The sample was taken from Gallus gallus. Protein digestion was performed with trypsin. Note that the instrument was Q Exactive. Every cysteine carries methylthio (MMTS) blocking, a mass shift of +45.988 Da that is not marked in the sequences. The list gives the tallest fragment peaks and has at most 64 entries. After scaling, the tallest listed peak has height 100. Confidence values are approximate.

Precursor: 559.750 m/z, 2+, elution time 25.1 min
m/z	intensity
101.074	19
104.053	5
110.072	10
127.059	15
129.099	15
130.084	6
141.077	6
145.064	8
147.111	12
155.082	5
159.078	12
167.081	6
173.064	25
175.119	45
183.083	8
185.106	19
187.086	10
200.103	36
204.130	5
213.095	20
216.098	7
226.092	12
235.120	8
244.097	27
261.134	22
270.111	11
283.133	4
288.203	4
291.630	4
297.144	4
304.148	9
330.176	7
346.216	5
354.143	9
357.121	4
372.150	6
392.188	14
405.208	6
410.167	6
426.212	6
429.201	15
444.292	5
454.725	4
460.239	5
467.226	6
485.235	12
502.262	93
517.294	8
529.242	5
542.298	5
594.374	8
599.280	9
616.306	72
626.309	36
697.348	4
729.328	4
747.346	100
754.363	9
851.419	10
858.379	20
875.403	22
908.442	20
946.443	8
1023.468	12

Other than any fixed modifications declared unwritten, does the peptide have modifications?
None to report.

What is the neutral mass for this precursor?
1117.485 Da, calculated as (m/z − 1.00728) × 2.

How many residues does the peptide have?
10 residues long.

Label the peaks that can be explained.
104.053 immonium M
175.119 y1
200.103 int. AQ
216.098 a3
354.143 b4-H2O
372.150 b4
405.208 y3
429.201 y7-H2O++
485.235 y4-NH3
502.262 y4
599.280 y5-NH3
616.306 y5
729.328 y6-H2O
747.346 y6
858.379 y7-NH3
875.403 y7
946.443 y8

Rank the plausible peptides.
* GDAQMNPTER 99%

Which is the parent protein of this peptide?
Elongation factor 2 (EEF2, Q90705), residues 240 to 249.

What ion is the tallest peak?
m/z 747.346 corresponds to y6, i.e. the last 6 residues (MNPTER), charge 1+.

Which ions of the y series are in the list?
y1, y3, y4, y5, y6, y7 and y8.